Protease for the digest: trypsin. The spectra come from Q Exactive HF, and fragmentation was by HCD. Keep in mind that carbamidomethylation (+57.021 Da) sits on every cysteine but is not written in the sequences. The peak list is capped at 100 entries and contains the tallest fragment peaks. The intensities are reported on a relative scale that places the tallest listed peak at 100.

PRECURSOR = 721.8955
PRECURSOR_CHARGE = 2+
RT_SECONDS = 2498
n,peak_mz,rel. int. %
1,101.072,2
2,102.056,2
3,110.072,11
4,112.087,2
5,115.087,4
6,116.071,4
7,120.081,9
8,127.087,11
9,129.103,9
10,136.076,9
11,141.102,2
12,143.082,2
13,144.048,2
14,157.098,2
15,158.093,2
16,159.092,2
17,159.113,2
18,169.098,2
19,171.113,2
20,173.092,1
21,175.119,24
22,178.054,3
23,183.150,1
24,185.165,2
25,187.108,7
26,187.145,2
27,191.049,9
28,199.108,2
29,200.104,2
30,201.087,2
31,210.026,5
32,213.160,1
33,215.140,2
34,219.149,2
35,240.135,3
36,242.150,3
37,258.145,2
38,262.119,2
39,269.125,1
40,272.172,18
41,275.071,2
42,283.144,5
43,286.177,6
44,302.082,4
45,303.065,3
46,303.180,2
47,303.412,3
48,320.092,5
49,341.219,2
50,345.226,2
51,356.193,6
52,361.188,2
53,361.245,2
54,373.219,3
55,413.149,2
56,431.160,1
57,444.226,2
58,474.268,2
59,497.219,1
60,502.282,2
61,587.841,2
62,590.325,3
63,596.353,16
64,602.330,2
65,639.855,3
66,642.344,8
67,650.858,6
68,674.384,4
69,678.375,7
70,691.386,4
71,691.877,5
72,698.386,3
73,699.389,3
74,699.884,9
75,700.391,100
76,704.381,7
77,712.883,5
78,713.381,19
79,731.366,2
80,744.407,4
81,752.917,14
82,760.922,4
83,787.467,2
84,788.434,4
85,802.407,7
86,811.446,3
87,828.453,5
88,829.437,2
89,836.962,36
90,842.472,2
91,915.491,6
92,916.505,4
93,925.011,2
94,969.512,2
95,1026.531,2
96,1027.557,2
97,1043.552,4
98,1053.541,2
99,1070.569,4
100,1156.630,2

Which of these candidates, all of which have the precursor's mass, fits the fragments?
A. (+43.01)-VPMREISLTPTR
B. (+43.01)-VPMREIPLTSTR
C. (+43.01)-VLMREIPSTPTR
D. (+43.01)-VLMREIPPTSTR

Which one? A, (+43.01)-VPMREISLTPTR. In terms of matched b and y ions, the counts are 12 for A, 8 for B, 7 for C and 3 for D.

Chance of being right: 85%
Fragment assignments: 102.056 is E immonium, 112.087 is R-NH3 immonium, 115.087 is a_1, 143.082 is b_1, 158.093 is y_1-NH3, 175.119 is y_1, 240.135 is b_2, 356.193 is y_3-NH3, 373.219 is y_3, 474.268 is y_4, 602.330 is y_10++, 642.344 is y_11-NH3++, 650.858 is y_11++, 674.384 is y_6, 712.883 is p-H2O++, 713.381 is p-NH3++, 787.467 is y_7, 916.505 is y_8, 969.512 is b_8, 1053.541 is b_9-NH3, 1070.569 is b_9